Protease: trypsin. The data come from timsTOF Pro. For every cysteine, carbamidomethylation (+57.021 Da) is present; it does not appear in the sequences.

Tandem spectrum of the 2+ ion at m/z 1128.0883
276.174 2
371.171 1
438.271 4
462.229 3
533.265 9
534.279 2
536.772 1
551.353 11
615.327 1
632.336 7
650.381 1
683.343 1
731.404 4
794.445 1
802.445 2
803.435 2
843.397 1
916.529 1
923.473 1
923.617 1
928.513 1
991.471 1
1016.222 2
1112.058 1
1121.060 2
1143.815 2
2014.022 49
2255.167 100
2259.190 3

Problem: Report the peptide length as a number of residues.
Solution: The peptide is 21 residues long.

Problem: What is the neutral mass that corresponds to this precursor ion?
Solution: In daltons, 2254.162, from (m/z − 1.00728) × 2.

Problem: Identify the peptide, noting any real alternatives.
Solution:
* LQPVINEEGSCIIAVVAEGTR (very strong)

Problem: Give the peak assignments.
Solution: 462.23 [y4], 533.27 [y5], 632.34 [y6], 731.40 [y7], 802.45 [y8], 2014.02 [y19], 438.27 [b4], 551.35 [b5], 794.45 [b7], 923.47 [b8], 2255.17 [parent]